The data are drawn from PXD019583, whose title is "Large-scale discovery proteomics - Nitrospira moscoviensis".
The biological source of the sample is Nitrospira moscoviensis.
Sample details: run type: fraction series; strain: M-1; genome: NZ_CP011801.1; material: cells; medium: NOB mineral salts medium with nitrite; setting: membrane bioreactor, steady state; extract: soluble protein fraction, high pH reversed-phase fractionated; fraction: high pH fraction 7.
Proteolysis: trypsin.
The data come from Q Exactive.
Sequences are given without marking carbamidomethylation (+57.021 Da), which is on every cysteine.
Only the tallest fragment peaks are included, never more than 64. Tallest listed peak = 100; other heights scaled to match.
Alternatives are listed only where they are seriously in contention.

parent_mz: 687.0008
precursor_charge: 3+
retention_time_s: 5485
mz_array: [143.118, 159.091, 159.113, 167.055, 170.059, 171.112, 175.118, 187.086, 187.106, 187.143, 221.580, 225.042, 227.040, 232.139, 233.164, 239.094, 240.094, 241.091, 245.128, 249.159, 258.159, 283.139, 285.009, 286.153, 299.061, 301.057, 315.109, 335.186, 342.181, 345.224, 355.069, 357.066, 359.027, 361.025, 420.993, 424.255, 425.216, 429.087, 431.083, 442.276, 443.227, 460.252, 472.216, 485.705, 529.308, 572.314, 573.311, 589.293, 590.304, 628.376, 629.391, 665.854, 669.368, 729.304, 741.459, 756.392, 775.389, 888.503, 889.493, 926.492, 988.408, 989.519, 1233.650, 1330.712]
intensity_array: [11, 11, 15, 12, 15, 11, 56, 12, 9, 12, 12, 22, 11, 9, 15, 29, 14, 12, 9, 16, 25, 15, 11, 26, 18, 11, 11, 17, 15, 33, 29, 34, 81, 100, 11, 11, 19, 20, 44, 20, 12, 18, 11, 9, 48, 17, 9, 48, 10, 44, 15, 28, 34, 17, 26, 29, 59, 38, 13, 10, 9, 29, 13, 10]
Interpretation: VWEGPCPPFTLSVEDAVR, almost certain
Modified residues: only the fixed ones | Matched intensity: 30% | Cleavages seen: 10 of 17 | From protein: Uncharacterized protein (NITMOv2_0519, A0A0K2G7Q4) | Residues: 305-322 | Organism: Nitrospira moscoviensis | Precursor neutral mass: 2057.981 Da | Stretches of unproven order: V1-W2, E3-G4, P5-C6, P8-F9, T10-L11, S12-V13, A16-V17
Fragment annotation:
y7+	775.389
y1+	175.118
y5+	589.293
y3+	345.224
y9+	989.519
y12++	665.854
b2+	286.153
a2+	258.159
y4+	460.252
b6+	729.304
int PPF	342.181
y11+	1233.650
y4-NH3+	443.227
b4+	472.216
W immonium	159.091
int GPC	315.109
y12+	1330.712
Likely co-fragmented peptide: ATEQGEVGDTALFLVSPLGR, 3+, precursor 687.36. Ions: y2+ 232.139, y4+ 442.276, y5+ 529.308, y6+ 628.376, y7+ 741.459